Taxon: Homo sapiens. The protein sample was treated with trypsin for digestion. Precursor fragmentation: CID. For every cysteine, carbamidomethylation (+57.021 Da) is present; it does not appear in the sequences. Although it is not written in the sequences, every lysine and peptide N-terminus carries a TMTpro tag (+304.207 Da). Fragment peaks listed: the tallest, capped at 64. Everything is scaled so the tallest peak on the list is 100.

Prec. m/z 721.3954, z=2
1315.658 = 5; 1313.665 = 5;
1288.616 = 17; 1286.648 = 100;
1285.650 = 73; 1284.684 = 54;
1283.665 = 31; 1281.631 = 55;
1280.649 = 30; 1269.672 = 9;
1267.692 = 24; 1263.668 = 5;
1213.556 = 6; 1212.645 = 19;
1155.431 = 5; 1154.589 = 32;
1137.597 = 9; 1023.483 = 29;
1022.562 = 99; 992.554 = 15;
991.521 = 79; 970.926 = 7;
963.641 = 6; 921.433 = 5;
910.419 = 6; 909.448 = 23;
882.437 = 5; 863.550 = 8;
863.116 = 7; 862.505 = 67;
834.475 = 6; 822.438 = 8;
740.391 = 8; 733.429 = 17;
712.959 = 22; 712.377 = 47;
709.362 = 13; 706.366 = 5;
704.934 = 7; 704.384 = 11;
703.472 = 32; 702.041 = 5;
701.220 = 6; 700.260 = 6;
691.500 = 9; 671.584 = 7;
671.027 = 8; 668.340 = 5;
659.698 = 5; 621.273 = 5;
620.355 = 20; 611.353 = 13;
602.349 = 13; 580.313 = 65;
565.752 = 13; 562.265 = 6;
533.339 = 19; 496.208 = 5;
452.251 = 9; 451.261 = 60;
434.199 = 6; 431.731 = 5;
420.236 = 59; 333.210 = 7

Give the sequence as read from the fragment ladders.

Precursor m/z = 721.3954, charge = 2+, neutral mass = 1440.776 Da.

y-ion ladder, read starting at the C-terminus, from H2O plus a proton (19.018):
y ion 451.261: +432.243 = a gap (residues unknown)
y ion 580.313: +129.052 = E
y ion 709.362: +129.049 = E
y ion 822.438: +113.076 = L/I
y ion 1022.562: +200.124 = a gap consistent with L/I + S, or T + V
Between the last y ion and the whole peptide (MH+): 419.22 = D with the terminal +304.21

The b ions, taken from the N-terminus, build up from a proton (1.007):
b1 420.236: +419.229 = D with the terminal +304.21
b2 533.339: +113.103 = L/I
b3 620.355: +87.016 = S
b4 733.429: +113.074 = L/I
b6 991.521: +258.092 = a gap consistent with E + E
b7 1154.589: +163.068 = Y
b8 1267.692: +113.103 = L/I
The last b ion falls 156.08 short of MH+ minus water, which corresponds to R

The assignment is DLSIEEYIR, and calculation gives its mass as 1440.778 Da. These steps cannot tell L from I.

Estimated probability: 0.99
Labelled peaks: 451.261 (y3), 580.313 (y4), 709.362 (y5), 822.438 (y6), 909.448 (y7), 1022.562 (y8), 420.236 (b1), 533.339 (b2), 620.355 (b3), 733.429 (b4), 862.505 (b5), 991.521 (b6), 1154.589 (b7), 1267.692 (b8), 602.349 (b3-H2O), 712.377 (precursor-H2O++)